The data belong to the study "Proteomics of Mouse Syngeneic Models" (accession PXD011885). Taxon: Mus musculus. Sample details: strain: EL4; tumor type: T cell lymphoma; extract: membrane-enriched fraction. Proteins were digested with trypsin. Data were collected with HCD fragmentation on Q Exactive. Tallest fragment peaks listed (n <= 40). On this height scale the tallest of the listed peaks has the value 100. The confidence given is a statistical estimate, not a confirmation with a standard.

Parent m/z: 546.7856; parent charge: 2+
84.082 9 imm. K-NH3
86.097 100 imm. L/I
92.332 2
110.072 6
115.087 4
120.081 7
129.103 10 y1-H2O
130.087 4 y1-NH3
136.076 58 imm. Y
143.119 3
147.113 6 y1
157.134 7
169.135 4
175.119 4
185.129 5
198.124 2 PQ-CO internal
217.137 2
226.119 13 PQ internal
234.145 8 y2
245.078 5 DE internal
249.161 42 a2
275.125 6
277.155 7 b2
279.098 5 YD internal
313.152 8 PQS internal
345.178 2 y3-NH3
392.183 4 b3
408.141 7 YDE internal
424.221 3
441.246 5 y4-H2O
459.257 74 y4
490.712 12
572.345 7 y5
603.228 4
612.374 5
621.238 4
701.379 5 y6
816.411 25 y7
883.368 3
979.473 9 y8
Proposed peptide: IYDEIPQSK
Probability: 0.99
Modifications: none | Formula: C49H77N11O17 | Calculated mass: 1091.5499 Da | Precursor mass error: +6.2 ppm | Share of listed intensity explained: 84% | Protein: SLAM family member 5 (Cd84, Q18PI6) | Residues the ladder does not order: P6-Q7